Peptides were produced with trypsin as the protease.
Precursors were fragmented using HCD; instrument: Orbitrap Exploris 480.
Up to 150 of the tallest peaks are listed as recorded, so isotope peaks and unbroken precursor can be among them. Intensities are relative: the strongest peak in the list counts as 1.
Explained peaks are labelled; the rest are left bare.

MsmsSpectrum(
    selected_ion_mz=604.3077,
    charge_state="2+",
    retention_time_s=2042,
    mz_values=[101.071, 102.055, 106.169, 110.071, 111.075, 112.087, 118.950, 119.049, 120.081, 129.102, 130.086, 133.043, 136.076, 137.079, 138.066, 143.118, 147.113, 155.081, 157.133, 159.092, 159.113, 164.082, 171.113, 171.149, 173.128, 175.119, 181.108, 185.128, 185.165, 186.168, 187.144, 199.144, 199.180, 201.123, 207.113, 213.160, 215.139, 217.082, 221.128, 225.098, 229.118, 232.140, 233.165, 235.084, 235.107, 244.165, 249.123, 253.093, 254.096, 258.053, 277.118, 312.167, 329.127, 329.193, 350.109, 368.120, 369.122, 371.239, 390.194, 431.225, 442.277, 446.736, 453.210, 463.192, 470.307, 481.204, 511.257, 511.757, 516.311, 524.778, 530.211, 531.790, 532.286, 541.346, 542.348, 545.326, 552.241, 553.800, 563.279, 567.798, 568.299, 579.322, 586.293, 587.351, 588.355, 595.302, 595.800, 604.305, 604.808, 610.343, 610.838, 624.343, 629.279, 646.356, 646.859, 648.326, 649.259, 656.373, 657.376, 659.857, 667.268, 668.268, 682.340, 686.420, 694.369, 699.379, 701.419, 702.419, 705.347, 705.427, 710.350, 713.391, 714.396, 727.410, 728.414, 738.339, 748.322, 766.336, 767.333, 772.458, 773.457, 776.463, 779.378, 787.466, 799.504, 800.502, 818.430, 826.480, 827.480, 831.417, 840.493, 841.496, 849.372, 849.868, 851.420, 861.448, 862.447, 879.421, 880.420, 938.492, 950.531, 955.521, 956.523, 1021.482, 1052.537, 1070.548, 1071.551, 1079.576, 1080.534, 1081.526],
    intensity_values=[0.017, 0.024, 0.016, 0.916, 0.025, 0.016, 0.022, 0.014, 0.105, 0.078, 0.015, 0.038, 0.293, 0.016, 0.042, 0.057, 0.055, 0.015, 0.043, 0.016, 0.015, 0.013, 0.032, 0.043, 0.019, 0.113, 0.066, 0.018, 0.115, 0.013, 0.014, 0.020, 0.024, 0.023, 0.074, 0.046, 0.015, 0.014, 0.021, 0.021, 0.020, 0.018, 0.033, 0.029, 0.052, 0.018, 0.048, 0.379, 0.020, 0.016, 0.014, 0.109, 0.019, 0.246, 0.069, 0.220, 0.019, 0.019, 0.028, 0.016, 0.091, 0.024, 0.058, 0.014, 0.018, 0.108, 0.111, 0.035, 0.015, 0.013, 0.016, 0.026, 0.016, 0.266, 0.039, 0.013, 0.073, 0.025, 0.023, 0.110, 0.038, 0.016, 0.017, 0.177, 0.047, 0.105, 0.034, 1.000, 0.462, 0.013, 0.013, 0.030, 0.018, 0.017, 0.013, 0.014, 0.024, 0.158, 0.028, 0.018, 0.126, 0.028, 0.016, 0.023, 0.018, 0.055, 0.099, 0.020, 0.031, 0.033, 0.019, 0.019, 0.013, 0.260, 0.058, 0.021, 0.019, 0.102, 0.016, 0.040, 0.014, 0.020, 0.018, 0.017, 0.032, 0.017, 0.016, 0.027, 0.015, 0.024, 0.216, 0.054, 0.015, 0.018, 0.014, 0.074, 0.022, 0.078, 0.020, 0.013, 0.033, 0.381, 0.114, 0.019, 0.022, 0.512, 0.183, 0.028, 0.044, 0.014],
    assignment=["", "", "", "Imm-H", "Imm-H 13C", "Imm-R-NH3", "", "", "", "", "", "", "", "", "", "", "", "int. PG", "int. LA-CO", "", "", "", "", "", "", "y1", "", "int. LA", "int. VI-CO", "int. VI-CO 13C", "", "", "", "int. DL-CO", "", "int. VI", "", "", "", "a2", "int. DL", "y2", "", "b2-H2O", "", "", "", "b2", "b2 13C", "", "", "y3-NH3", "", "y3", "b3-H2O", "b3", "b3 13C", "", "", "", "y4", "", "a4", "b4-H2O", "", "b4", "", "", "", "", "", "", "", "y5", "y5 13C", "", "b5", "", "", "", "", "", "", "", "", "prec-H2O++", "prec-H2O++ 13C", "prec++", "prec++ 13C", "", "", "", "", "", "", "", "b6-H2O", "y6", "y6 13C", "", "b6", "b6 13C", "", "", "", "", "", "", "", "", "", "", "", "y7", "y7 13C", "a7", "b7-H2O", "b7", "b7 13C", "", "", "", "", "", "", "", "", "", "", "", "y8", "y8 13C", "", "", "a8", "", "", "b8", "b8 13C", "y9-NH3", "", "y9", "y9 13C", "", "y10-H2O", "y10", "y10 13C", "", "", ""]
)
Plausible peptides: {"HDDLADVIPGR": "firm, 99%"}
PTMs: none
Chemical formula: C51H82N16O18
Calculated monoisotopic mass: 1206.5993 Da
Error: +1.3 ppm
Backbone bonds with an ion: 10 of 10
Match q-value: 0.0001
From protein: AsnC family transcriptional regulator (C0Q91_24895, A0A2A2UMN4)
Location: 49-59
Taxon: Streptomyces albidoflavus
Order not fixed by the main ion series: none